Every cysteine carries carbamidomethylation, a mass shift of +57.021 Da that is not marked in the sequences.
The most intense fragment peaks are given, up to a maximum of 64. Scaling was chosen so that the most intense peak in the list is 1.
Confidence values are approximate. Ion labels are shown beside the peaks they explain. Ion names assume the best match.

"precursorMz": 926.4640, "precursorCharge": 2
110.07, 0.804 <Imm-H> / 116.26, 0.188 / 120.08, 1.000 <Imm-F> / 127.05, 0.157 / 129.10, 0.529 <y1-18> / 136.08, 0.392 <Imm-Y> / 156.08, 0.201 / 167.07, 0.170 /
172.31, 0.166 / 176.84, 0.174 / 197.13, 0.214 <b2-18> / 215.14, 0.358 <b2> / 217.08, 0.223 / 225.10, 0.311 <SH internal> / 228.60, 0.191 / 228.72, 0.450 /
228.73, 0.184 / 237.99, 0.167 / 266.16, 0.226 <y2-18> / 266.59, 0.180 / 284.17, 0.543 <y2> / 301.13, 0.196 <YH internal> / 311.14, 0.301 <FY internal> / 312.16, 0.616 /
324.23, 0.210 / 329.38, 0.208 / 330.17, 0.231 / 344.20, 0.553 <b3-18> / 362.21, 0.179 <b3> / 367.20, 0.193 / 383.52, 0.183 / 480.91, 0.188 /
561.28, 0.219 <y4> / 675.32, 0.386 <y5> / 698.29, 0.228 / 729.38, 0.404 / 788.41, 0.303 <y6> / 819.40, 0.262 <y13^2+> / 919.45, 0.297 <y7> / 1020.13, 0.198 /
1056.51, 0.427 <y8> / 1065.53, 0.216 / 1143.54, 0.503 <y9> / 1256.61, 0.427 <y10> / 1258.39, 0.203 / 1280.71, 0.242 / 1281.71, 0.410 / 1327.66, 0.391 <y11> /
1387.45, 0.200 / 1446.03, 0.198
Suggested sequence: LTFYALSHMINNYHK, probability 99%
Mods: none; Share of listed intensity explained: 57%; Order not shown by the fragments: L1-T2, N12-Y13, H14-K15

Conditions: The enzyme used for digestion was trypsin. Note that the instrument was Q Exactive.